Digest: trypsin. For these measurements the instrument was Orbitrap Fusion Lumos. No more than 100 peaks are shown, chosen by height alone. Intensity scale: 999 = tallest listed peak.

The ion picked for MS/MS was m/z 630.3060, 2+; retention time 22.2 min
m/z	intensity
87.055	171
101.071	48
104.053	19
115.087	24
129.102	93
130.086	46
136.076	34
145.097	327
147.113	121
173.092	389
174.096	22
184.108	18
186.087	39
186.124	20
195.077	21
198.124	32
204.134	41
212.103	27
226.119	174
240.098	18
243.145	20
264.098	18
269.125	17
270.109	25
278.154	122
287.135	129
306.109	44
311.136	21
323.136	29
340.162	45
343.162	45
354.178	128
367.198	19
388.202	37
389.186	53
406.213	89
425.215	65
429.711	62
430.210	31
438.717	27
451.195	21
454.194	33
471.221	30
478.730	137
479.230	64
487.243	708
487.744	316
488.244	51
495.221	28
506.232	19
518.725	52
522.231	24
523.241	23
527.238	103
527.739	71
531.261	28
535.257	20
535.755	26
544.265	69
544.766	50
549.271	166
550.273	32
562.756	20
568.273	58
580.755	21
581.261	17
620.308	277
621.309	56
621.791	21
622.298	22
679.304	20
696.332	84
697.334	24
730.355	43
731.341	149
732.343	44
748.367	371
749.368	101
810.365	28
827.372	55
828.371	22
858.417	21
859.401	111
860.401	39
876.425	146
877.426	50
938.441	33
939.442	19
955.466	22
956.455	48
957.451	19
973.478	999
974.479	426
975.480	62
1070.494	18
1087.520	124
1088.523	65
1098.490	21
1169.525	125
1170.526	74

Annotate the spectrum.
87.055 = immonium N, 101.071 = immonium Q, 104.053 = immonium M, 129.102 = y1-H2O, 130.086 = y1-NH3, 145.097 = a2, 147.113 = y1, 173.092 = b2, 174.096 = b2 13C, 184.108 = NP-CO internal, 186.087 = AN internal, 198.124 = PQ-CO internal, 212.103 = NP internal, 226.119 = PQ internal, 269.125 = b3-H2O, 270.109 = b3-NH3, 278.154 = y2, 287.135 = b3, 340.162 = NPQ internal, 343.162 = QAE[Methyl] internal, 354.178 = PQQ internal, 388.202 = y3-H2O, 389.186 = y3-NH3, 406.213 = y3, 425.215 = PQQA internal, 429.711 = y7-H2O^2+, 430.210 = y7-H2O^2+ 13C, 438.717 = y7^2+, 471.221 = QQAE[Methyl] internal, 478.730 = y8-NH3^2+, 479.230 = y8-NH3^2+ 13C, 487.243 = y8^2+, 487.744 = y8^2+ 13C, 488.244 = y8^2+ 13C2, 495.221 = b5-NH3, 531.261 = y4-H2O, 535.257 = y9-H2O^2+, 535.755 = y9-NH3^2+, 544.265 = y9^2+, 544.766 = y9^2+ 13C, 549.271 = y4, 550.273 = y4 13C, 568.273 = PQQAE[Methyl] internal, 620.308 = y5, 621.309 = y5 13C, 621.791 = p-NH3^2+, 622.298 = b6-H2O, 696.332 = PQQAE[Methyl]Q internal, 697.334 = PQQAE[Methyl]Q internal 13C, 730.355 = y6-H2O, 731.341 = y6-NH3, 732.343 = y6-NH3 13C, 748.367 = y6, 749.368 = y6 13C, 858.417 = y7-H2O, 859.401 = y7-NH3, 860.401 = y7-NH3 13C, 876.425 = y7, 877.426 = y7 13C, 955.466 = y8-H2O, 956.455 = y8-NH3, 957.451 = y8-NH3 13C, 973.478 = y8, 974.479 = y8 13C, 975.480 = y8 13C2, 1070.494 = y9-NH3, 1087.520 = y9, 1088.523 = y9 13C

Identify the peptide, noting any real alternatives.
TANPQQAE[Methyl]QMK
Conf.: 0.90

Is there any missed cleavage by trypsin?
Count: 0.

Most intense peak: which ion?
What appears at m/z 973.478 is y8, namely the last 8 residues (PQQAEQMK), charge 1+.

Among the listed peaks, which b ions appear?
b2 and b3.